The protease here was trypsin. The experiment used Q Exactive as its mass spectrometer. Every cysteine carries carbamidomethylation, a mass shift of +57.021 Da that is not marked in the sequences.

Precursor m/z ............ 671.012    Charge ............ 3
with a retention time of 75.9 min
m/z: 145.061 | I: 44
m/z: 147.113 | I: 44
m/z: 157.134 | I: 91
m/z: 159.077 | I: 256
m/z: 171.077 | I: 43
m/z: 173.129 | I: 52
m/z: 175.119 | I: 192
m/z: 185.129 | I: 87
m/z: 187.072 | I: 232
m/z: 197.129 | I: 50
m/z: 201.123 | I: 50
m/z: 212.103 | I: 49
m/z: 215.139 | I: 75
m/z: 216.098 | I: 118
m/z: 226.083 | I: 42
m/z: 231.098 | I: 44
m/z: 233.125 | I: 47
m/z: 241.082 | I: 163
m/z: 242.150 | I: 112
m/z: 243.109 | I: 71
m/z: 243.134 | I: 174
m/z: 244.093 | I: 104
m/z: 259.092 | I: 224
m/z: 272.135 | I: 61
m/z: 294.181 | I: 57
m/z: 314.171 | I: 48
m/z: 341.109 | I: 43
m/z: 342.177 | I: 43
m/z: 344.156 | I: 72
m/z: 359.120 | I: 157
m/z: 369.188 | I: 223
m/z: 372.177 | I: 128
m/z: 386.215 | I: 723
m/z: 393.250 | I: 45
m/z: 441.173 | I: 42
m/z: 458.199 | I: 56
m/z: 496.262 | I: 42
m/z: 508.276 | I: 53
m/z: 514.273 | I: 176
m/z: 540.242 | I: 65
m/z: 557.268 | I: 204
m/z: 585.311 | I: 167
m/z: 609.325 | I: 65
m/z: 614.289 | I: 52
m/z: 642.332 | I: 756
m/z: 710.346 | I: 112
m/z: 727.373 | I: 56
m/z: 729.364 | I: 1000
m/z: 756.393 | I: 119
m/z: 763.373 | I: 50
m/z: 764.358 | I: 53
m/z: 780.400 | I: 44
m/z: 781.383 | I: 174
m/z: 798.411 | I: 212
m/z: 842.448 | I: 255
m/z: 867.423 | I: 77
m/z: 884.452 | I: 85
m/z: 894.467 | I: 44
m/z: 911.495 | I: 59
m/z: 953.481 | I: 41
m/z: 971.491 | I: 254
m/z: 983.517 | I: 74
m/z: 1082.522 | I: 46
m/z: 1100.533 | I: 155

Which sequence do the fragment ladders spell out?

A precursor at m/z 671.012 with charge 3+ means a neutral mass of 2010.014 Da.

y ions in order from the C-terminus, measured from water plus a proton (19.018):
y1 175.119: +156.101 = R
y3 386.215: +211.096 = a gap that could be N + P
y4 514.273: +128.058 = Q
y5 585.311: +71.038 = A
y6 642.332: +57.021 = G
y7 729.364: +87.032 = S
y8 842.448: +113.084 = L/I
y9 971.491: +129.043 = E
y10 1100.533: +129.042 = E
MH+ exceeds the last y ion by 910.49, corresponding to residues not identified by this step

b ions, from the N-terminus, starting at a proton (1.007):
b2 216.098: +215.091 = a gap that could be N + T, or Q + S
b3 344.156: +128.058 = Q
b4 458.199: +114.043 = N
b5 557.268: +99.069 = V
b6 614.289: +57.021 = G
b7 727.373: +113.084 = L/I
b8 798.411: +71.038 = A
b9 911.495: +113.084 = L/I

Putting the steps together: <215.091>QNVGLALEELSGAQ<211.096>R. This is not a full sequence. I and L are not distinguished.

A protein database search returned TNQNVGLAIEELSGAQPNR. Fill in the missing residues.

TN accounts for the 215.091 gap (calc. 215.091).
PN accounts for the 211.096 gap (calc. 211.096).
Peptide mass: 2010.013 Da (calculated).

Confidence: 0.99
Peak assignments: int. SG (145.061) | int. LA-CO (157.134) | int. LS-CO (173.129) | y1 (175.119) | int. LA (185.129) | int. LS (201.123) | int. PN (212.103) | int. IE-CO (215.139) | b2 (216.098) | int. EE-CO (231.098) | int. EE-H2O (241.082) | int. GLA (242.150) | int. NQ (243.109) | int. IE (243.134) | int. EE (259.092) | y2-NH3 (272.135) | int. AIE (314.171) | int. QNV (342.177) | b3 (344.156) | y3-NH3 (369.188) | int. IEE (372.177) | y3 (386.215) | b4-NH3 (441.173) | b4 (458.199) | y4-H2O (496.262) | y4 (514.273) | b5-NH3 (540.242) | b5 (557.268) | y5 (585.311) | b6 (614.289) | y6 (642.332) | b7-NH3 (710.346) | b7 (727.373) | y7 (729.364) | b8-H2O (780.400) | b8-NH3 (781.383) | b8 (798.411) | y8 (842.448) | b9-NH3 (894.467) | b9 (911.495) | y9-H2O (953.481) | y9 (971.491) | y10-H2O (1082.522) | y10 (1100.533)